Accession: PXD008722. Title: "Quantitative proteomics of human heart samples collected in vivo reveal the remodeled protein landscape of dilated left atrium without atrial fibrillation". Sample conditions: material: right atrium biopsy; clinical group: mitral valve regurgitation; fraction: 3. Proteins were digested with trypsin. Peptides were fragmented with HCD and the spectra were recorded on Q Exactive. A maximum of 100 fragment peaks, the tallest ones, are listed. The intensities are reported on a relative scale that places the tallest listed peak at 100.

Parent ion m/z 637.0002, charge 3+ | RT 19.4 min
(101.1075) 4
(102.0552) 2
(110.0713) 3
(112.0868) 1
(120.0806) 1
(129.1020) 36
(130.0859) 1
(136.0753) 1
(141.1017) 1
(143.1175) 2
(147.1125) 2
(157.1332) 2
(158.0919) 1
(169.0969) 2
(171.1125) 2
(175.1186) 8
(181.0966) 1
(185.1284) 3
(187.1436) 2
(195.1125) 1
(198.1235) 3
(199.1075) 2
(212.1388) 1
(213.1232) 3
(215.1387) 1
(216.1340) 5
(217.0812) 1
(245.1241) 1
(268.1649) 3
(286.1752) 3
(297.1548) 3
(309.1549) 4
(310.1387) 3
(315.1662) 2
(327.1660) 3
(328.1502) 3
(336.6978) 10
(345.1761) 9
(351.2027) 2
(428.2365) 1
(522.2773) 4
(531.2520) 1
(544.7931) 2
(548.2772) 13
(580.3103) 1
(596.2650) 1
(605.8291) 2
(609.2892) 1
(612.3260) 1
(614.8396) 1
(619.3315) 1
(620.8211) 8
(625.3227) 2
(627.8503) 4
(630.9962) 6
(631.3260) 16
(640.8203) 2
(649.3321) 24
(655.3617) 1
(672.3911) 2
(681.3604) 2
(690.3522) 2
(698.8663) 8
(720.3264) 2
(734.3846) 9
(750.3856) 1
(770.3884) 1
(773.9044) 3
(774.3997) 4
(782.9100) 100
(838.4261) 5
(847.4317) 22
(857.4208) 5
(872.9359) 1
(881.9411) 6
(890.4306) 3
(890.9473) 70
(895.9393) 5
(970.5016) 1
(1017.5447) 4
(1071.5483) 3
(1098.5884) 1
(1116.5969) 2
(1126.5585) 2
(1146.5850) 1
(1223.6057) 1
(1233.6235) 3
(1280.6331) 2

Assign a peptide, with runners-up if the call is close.
1. KSEPAVGPPRGLGDQSASR, 99%

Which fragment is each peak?
782.9100: y(16)^2+, 890.9473: y(18)^2+, 649.3321: y(13)^2+, 847.4317: y(17)^2+, 631.3260: p-17^3+, 548.2772: y(5), 345.1761: b(3), 734.3846: y(15)^2+, 698.8663: y(14)^2+, 175.1186: y(1), 620.8211: y(12)^2+, 881.9411: y(18)-18^2+, 630.9962: p-18^3+, 838.4261: y(17)-18^2+, 216.1340: b(2), 774.3997: y(16)-17^2+, 522.2773: y(16)^3+, 101.1075: a(1), 198.1235: b(2)-18, 327.1660: b(3)-18, 268.1649: int. PAV, 890.4306: y(9), 328.1502: b(3)-17, 773.9044: y(16)-18^2+, 169.0969: int. PA, 1280.6331: y(13)-17, 199.1075: b(2)-17, 681.3604: b(14)^2+, 640.8203: y(13)-17^2+, 171.1125: int. AV, 102.0552: Imm-E, 351.2027: int. VGPP, 720.3264: y(7), 690.3522: y(14)-17^2+, 143.1175: int. AV-28, 1126.5585: y(11)-17, 195.1125: int. PP, 112.0868: Imm-R-17, 614.8396: b(13)-18^2+, 1223.6057: y(12)-17, 141.1017: int. PA-28, 245.1241: y(2)-17, 158.0919: y(1)-17, 531.2520: y(5)-17, 217.0812: int. SE